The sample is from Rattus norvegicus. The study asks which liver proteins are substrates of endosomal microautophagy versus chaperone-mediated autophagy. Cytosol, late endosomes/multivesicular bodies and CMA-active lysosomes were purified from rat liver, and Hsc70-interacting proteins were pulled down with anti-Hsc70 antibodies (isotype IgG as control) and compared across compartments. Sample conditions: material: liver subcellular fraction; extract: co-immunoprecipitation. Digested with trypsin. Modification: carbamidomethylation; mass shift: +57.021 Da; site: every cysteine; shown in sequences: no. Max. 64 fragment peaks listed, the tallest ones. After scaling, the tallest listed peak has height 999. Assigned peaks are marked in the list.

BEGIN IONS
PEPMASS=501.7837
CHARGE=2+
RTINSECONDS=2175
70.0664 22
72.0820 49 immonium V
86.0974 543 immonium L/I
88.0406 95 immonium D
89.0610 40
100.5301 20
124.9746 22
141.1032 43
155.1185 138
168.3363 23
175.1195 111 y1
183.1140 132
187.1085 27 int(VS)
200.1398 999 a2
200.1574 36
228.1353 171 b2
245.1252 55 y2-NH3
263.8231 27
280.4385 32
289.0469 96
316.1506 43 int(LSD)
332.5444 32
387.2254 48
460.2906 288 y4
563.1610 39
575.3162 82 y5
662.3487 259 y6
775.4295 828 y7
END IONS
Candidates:
1. NILSDVVSR (99%)
Modifications: none; Elemental formula: C42H75N13O15; Calculated monoisotopic mass: 1001.5506 Da; Mass error: +2.3 ppm; Intensity explained: 83%; Bond coverage: 5 of 8; Source protein: Aldehyde oxidase 3 (Aox3, Q5QE80)